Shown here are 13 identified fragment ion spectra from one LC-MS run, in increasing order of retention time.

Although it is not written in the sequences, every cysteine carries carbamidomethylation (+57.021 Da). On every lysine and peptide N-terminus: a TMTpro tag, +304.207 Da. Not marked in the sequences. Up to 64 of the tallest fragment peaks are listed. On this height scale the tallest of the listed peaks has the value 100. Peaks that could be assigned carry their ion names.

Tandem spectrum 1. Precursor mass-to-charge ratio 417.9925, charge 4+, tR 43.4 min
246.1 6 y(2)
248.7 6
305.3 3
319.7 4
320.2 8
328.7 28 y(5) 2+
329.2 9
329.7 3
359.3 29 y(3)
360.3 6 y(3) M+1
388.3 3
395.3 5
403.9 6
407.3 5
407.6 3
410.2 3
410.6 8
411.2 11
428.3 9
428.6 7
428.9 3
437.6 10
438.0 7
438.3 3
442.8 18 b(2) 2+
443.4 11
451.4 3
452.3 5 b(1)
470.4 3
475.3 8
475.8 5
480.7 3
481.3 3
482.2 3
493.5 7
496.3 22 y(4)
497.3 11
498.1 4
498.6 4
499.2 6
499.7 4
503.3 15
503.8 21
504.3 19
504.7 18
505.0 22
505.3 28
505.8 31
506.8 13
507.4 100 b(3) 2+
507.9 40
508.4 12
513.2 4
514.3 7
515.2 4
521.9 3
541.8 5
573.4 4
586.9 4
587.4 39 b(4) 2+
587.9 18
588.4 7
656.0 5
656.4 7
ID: FKECHLAR
Est. probability: 99%
Elemental formula: C62[13C]14H123N17[15N]4O18S | Theoretical neutral mass: 1667.9427 Da | Precursor mass error: -1.1 ppm | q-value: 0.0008

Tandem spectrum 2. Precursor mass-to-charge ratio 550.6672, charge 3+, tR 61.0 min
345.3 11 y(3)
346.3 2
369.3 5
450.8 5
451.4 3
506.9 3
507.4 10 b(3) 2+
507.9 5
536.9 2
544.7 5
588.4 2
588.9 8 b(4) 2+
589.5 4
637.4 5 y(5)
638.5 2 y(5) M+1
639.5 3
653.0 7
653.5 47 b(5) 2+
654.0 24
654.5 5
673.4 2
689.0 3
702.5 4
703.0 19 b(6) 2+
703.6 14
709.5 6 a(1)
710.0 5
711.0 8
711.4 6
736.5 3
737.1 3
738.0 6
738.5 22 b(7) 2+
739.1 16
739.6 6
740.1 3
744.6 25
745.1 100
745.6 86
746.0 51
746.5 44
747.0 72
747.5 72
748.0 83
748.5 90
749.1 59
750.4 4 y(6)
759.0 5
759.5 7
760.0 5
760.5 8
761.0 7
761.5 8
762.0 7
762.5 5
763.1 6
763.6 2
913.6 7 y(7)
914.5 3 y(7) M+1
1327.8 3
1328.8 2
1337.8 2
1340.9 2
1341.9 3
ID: KYLYEVAR
Est. probability: 90%
Elemental formula: C65[13C]14H126N14[15N]4O19 | Theoretical neutral mass: 1648.9798 Da | Precursor mass error: -0.0 ppm | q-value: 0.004

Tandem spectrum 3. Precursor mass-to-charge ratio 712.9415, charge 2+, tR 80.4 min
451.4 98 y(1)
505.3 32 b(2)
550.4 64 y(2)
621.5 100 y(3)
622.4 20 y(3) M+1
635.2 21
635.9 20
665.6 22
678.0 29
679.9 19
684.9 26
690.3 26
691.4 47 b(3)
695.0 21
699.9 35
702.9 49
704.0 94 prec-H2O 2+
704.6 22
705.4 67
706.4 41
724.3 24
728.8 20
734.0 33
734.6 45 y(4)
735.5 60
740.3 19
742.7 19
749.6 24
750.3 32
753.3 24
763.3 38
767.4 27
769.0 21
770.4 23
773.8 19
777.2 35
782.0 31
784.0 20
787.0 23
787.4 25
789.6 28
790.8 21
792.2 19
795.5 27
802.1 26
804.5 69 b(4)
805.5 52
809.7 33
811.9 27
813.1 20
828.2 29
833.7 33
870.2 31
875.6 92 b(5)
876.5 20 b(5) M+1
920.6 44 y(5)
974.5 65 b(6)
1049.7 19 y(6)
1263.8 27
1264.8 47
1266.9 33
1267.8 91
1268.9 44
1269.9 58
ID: AEWLAVK
Est. probability: 99%
Elemental formula: C55[13C]14H111N11[15N]4O16 | Theoretical neutral mass: 1423.8684 Da | Precursor mass error: +0.0 ppm | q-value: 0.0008

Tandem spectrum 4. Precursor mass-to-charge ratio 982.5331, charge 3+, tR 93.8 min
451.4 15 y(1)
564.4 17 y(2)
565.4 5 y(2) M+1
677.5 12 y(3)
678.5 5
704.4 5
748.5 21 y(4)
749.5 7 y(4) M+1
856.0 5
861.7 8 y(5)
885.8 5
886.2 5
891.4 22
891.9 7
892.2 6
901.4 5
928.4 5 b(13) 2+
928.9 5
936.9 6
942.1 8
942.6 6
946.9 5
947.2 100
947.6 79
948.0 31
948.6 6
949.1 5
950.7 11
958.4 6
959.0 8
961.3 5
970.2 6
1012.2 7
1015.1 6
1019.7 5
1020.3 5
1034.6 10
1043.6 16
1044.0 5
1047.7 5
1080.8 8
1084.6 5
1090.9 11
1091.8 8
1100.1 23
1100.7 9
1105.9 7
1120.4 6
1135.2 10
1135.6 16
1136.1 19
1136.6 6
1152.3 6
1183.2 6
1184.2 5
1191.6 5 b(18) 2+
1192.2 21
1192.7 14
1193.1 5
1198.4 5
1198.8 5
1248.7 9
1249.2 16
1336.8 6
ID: IIFHENYNAGTYQNDIALIK
Est. probability: 90%
Elemental formula: C123[13C]14H211N29[15N]4O38 | Theoretical neutral mass: 2944.5944 Da | Precursor mass error: -5.7 ppm | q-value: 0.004

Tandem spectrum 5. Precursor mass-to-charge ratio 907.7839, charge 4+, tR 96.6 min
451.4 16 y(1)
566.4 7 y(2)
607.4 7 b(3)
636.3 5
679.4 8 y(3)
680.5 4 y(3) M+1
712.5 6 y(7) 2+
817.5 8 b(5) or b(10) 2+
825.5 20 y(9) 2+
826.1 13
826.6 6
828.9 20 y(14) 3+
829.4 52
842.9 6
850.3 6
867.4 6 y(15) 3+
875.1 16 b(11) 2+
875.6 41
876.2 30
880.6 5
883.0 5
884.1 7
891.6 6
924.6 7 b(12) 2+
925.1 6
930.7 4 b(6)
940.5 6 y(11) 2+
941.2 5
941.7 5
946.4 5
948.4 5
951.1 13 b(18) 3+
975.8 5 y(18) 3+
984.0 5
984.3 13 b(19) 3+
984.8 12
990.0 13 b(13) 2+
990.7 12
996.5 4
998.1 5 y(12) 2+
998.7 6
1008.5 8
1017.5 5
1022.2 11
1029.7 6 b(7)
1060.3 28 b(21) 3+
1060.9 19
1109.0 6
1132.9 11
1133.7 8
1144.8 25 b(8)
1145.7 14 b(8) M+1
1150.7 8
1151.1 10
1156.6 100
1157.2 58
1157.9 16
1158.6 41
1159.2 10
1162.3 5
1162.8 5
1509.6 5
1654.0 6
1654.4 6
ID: SNTPILVDGKDVMPEVNKVLDK
Est. probability: 99%
Elemental formula: C137[13C]28H279N31[15N]8O47S | Theoretical neutral mass: 3627.1063 Da | Precursor mass error: +0.0 ppm | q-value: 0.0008

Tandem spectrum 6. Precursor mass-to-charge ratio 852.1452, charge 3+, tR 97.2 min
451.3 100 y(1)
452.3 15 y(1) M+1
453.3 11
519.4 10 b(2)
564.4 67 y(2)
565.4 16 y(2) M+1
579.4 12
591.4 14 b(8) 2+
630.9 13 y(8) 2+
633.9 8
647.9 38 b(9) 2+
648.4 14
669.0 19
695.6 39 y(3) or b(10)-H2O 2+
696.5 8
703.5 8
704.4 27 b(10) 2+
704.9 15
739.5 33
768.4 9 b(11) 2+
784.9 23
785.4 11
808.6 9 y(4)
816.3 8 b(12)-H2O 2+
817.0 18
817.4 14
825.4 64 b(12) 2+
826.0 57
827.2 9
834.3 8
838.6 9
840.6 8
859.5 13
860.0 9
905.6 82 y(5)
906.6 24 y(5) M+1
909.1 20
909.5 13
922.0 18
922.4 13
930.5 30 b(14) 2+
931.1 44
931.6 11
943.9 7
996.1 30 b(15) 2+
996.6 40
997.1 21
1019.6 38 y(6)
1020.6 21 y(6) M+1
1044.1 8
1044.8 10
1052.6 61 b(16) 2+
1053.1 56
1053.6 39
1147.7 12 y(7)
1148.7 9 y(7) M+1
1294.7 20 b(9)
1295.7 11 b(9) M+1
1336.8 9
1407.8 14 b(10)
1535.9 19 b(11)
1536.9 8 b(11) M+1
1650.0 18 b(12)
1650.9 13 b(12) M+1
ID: TISAQNM[+15.9949]DILQNPLMIK
Est. probability: 99%
Elemental formula: C99[13C]14H194N24[15N]4O33S2 | Theoretical neutral mass: 2553.4156 Da | Precursor mass error: -0.7 ppm | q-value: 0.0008

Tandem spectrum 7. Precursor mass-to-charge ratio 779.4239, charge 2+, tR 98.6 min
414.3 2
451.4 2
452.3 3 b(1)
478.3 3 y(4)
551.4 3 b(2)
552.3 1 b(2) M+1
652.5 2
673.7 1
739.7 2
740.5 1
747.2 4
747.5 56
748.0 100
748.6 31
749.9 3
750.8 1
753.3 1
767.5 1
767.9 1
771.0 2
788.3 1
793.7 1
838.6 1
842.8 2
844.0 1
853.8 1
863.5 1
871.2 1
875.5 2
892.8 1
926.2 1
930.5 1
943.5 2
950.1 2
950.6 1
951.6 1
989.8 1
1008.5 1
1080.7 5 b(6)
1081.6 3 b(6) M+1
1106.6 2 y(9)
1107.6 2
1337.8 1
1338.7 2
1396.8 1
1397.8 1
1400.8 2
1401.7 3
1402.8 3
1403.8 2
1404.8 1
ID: FVTWIEGVM[+15.9949]R
Est. probability: 90%
Elemental formula: C66[13C]7H113N15[15N]2O18S | Theoretical neutral mass: 1556.8346 Da | Precursor mass error: -0.9 ppm | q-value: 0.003

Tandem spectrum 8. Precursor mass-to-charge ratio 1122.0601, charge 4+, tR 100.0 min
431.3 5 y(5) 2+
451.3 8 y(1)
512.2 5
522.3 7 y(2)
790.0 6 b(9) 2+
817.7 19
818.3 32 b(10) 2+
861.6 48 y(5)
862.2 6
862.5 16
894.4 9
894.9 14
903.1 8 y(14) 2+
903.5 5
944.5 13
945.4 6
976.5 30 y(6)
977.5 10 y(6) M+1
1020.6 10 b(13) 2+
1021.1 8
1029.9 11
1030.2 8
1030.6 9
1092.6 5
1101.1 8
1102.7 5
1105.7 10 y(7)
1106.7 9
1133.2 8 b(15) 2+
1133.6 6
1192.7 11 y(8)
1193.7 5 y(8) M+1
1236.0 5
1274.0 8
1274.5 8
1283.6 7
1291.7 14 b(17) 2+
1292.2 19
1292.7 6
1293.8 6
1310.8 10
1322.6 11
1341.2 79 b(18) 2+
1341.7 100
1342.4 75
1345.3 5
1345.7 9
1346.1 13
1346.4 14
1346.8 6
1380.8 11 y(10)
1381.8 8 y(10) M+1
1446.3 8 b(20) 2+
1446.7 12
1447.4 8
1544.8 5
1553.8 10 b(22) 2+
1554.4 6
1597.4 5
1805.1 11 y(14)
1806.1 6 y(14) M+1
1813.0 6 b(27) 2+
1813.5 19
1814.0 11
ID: KFCAGGSYVGEDCPQWMVPITISTSEDPNQAK
Est. probability: 90%
Elemental formula: C178[13C]21H309N43[15N]6O61S3 | Theoretical neutral mass: 4484.2272 Da | Precursor mass error: -3.6 ppm | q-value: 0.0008

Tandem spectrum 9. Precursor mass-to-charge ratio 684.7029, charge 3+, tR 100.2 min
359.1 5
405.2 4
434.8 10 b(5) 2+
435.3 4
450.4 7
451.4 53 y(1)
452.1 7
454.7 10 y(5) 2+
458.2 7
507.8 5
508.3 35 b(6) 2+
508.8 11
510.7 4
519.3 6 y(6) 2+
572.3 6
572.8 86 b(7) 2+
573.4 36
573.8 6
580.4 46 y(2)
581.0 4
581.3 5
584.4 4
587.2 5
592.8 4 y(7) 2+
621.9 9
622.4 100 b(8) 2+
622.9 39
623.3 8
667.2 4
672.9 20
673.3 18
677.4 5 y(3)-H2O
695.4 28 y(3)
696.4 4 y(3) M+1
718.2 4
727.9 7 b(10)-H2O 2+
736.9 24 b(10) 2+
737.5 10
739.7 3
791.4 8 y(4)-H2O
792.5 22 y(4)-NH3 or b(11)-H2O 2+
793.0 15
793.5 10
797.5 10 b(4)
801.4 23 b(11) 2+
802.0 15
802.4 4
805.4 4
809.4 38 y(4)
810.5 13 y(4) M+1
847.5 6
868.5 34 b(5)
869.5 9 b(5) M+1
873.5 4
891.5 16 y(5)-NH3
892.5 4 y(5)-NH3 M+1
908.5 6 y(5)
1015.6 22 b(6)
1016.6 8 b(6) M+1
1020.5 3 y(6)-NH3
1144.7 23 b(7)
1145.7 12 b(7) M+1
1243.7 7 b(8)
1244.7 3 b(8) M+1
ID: TFMLAFEVNDEK
Est. probability: 99%
Elemental formula: C81[13C]14H148N16[15N]4O27S | Theoretical neutral mass: 2051.0895 Da | Precursor mass error: -1.3 ppm | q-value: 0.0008

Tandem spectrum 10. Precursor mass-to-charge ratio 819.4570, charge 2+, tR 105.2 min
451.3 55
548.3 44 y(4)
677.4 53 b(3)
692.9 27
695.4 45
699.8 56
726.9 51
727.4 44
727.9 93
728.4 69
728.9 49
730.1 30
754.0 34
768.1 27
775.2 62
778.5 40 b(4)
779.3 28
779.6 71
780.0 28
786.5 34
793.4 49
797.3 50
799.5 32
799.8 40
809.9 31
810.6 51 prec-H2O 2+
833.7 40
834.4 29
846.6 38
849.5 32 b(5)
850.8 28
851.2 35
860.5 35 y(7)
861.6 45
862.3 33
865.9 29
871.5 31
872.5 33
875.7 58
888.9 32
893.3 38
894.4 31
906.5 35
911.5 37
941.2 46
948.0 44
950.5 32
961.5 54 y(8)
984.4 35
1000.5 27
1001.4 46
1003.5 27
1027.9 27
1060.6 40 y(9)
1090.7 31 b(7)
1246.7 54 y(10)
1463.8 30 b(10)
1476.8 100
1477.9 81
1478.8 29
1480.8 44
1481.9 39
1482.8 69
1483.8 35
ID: SWVTALQLMER
Est. probability: 90%
Elemental formula: C67[13C]7H121N17[15N]2O20S | Theoretical neutral mass: 1636.8932 Da | Precursor mass error: +3.8 ppm | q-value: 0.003

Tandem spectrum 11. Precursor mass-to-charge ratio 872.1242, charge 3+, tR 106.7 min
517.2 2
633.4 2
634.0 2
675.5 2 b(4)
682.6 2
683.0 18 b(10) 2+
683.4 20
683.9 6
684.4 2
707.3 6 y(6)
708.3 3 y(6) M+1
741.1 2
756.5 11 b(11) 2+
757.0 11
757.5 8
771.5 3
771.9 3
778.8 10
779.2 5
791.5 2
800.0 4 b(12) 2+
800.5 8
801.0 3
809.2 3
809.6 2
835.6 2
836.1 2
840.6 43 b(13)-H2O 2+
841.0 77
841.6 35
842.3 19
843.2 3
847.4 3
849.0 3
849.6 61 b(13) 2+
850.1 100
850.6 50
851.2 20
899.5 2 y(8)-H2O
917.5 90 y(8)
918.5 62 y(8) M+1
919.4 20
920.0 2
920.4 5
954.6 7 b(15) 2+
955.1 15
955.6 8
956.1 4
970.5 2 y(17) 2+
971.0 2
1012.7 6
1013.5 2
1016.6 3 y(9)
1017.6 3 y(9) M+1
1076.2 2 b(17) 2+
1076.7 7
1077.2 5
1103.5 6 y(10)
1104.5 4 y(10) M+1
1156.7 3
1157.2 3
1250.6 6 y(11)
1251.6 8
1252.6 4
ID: SLGLPENHIVFSVPIDQCIDG
Est. probability: 90%
Elemental formula: C110[13C]7H185N27[15N]2O36S | Theoretical neutral mass: 2613.3433 Da | Precursor mass error: +2.8 ppm | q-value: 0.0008

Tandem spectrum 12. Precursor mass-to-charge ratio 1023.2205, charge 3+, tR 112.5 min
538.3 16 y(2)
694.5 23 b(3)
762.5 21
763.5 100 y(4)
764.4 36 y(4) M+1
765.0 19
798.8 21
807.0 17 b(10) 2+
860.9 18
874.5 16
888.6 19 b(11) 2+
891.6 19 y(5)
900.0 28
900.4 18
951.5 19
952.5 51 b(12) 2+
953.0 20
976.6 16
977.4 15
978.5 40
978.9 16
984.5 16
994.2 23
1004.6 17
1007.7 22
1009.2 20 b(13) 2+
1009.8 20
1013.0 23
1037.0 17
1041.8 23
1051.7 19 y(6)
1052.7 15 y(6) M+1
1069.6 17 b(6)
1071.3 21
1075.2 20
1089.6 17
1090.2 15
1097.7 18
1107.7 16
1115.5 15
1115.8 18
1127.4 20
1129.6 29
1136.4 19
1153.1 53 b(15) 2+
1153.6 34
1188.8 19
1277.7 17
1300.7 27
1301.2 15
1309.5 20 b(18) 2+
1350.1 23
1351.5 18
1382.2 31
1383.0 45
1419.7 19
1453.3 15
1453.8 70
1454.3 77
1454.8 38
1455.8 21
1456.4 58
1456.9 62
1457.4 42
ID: YILYLVEREEYQLCQPQSK
Est. probability: 99%
Elemental formula: C127[13C]14H221N29[15N]4O40S | Theoretical neutral mass: 3066.6345 Da | Precursor mass error: +1.7 ppm | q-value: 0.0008

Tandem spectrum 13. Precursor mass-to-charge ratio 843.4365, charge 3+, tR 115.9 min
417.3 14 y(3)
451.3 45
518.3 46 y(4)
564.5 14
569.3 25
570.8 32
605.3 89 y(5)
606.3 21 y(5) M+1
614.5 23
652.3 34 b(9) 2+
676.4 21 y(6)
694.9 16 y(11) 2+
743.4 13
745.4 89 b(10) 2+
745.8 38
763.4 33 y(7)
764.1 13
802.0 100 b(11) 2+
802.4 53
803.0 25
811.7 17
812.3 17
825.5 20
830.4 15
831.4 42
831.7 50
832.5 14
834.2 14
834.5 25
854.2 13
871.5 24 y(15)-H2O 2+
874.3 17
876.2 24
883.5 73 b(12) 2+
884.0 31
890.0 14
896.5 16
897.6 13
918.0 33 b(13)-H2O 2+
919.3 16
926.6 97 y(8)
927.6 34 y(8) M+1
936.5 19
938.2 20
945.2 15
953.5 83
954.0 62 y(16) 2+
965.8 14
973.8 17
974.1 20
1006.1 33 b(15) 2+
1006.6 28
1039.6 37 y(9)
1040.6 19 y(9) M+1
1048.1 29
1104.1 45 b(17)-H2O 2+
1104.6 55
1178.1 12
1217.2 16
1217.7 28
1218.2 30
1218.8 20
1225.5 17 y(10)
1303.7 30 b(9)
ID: AVFFAGNEYWIYSASTLER
Est. probability: 99%
Elemental formula: C113[13C]7H171N25[15N]2O33 | Theoretical neutral mass: 2527.2708 Da | Precursor mass error: +6.7 ppm | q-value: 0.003

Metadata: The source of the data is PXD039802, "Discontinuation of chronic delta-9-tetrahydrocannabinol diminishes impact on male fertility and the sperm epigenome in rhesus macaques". Source species: Macaca mulatta. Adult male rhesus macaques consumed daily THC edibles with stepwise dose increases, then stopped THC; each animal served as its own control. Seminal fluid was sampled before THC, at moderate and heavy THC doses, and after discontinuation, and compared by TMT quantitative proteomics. Sample details: run type: fraction series; material: seminal fluid; mixed conditions: pre-THC, moderate THC, heavy THC and post-discontinuation samples plus pooled reference. The sample was digested using trypsin. Measurements were performed with Orbitrap Fusion as the instrument. Fragment tolerance: 0.5 m/z.